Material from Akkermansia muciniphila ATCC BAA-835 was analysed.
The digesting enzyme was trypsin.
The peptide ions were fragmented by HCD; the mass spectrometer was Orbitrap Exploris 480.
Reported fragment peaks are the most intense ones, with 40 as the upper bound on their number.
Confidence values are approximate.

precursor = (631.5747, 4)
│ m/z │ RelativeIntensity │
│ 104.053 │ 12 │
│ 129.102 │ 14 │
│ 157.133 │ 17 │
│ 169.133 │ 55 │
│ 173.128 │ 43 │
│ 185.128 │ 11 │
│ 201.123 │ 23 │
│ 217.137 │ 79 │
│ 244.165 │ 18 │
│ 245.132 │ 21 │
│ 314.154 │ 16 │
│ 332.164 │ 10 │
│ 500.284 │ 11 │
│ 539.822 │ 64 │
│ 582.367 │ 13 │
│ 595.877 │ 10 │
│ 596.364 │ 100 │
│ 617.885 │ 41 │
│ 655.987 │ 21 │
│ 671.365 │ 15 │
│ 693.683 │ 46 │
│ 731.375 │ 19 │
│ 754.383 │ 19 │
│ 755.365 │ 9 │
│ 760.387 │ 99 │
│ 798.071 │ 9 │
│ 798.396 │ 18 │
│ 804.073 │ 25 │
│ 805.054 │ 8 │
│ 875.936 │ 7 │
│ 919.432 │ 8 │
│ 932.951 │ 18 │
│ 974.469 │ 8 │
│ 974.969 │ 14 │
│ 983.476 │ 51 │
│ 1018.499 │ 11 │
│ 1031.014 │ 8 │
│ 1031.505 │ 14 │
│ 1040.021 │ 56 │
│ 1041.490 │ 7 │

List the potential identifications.
IMSILTNYMDRADEDRKLNPK
Estimated confidence: 0.99

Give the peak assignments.
104.053 (M immonium), 129.102 (y1-H2O), 173.128 (internal SI-CO), 201.123 (internal SI), 217.137 (a2), 244.165 (y2), 245.132 (b2), 314.154 (b3-H2O), 332.164 (b3), 500.284 (y8++), 582.367 (y5-NH3), 655.987 (y16+++), 671.365 (y11++), 693.683 (y17+++), 731.375 (y18+++), 760.387 (y19+++), 804.073 (y20+++), 875.936 (y14++), 932.951 (y15++), 974.469 (y16-H2O++), 974.969 (y16-NH3++), 983.476 (y16++), 1031.014 (y17-H2O++), 1031.505 (y17-NH3++), 1040.021 (y17++)

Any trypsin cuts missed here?
The count is 3, after R11, R16 and K17.

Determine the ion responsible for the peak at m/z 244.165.
m/z 244.165: y2, the last 2 residues (PK), charge 1+.

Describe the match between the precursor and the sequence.
With a calculated m/z of 631.5728, the error comes to +3.0 ppm.

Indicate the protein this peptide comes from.
Prepilin-type N-terminal cleavage/methylation domain-containing protein (Amuc_0745, B2UQ46), residues 100 to 120.